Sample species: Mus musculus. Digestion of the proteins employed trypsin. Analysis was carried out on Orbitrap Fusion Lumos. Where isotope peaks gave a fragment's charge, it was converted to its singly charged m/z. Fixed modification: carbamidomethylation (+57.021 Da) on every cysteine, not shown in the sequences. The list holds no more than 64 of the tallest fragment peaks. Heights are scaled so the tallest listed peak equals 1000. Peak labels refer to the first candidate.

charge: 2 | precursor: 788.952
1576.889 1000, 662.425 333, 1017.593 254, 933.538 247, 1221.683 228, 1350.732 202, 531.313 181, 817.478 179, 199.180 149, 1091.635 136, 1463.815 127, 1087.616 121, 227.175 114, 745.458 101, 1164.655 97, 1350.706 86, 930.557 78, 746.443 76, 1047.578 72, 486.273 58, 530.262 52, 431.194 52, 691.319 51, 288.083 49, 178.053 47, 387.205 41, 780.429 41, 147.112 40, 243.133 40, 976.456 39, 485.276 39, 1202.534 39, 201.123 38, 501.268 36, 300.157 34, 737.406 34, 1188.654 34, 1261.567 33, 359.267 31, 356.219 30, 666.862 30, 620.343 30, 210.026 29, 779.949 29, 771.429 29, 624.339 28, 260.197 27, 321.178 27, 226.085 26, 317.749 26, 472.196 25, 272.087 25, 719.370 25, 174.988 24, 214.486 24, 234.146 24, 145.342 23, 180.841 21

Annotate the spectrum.
147.112 y(1) +K; 234.146 y(2) +S; 321.178 y(3) +S; 531.313 y(5) +PL; 746.443 y(7) +SK; 817.478 y(8) +A; 930.557 y(9) +L; 1017.593 y(10) +S; 1164.655 y(11) +F; 1221.683 y(12) +G; 1350.732 y(13) +E; 1463.815 y(14) +L; 227.175 b(2) +IL; 356.219 b(3) +E; 666.862 y(13)-H2O 2+; 620.343 b(12)-NH3 2+; 199.180 a(2); 779.949 prec-H2O 2+; 780.429 prec-NH3 2+; 1576.889 prec; 300.157 int(LEG)

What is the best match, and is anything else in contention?
  ILEGFSLASKPLSSK: high

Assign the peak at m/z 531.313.
m/z 531.313 represents y(5), namely the last 5 residues (PLSSK), charge 1+.